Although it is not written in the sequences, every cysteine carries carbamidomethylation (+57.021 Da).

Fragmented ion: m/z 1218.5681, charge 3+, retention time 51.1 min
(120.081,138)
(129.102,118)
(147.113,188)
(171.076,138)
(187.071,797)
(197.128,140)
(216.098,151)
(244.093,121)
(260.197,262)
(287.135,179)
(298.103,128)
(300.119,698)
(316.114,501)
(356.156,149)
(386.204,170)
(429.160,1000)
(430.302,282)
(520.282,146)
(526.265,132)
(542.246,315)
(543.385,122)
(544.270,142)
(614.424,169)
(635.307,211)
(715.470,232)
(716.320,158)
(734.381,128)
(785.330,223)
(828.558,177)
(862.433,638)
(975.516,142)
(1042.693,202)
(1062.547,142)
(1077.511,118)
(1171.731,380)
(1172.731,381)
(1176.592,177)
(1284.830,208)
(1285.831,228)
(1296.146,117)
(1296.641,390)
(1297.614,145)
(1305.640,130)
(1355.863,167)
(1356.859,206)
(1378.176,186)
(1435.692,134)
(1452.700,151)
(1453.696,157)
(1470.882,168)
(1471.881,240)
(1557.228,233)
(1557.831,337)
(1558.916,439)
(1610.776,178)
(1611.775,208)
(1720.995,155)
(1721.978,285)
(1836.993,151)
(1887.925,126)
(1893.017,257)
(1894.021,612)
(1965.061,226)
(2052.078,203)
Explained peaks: {"147.113": "y1 +K", "260.197": "y2 +L", "520.282": "y4 +EM", "635.307": "y5 +D", "734.381": "y6 +V", "862.433": "y8 +GA", "975.516": "y9 +I", "1062.547": "y10 +S", "1176.592": "y11 +N", "1305.640": "y12 +E", "1452.700": "y13 +F", "1610.776": "y15 +SA", "1296.146": "y23++", "171.076": "b2 +(+42.01)-AG", "300.119": "b3 +E", "429.160": "b4 +E", "542.246": "b5 +I", "785.330": "b7 +NE", "129.102": "y1-H2O", "298.103": "int(GEE-H2O)", "316.114": "int(GEE)", "120.081": "imm. F", "1453.696": "y13 iso1", "1611.775": "y15 iso1"}
ID: (+42.01)-AGEEINEDYPVEIHEYLSAFENSIGAVDEMLK - confident
Formula: C161H241N37O58S
Calculated monoisotopic mass: 3652.6767 Da
Error: +1.6 ppm
Intensity explained: 40%
Cleavages seen: 18 of 31
Observed mass: 3652.682 Da
Order not fixed by the main ion series: A1-G2, N6-E7, D8-Y9, P10-L17, S18-A19, G25-A26, E29-M30
Another precursor seems to contribute: AVSGASAGDYSDAIETLLTAIAVIK, charge 2, m/z 1218.65; its peaks: b5 386.204, y4 430.302, y5 543.385, b7 544.270, y6 614.424, y7 715.470, b9 716.320, y8 828.558, y10 1042.693, y11 1171.731, y14 1470.882, y18 1893.017

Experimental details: Species: Homo sapiens. Sample conditions: strain: A431; treatment: BH3-mimetic cocktail (ABT-737 plus S63845); dose: 2.5 µM ABT-737, 0.5 µM S63845. The protease here was trypsin. Instrument = Orbitrap Eclipse; fragmentation = HCD.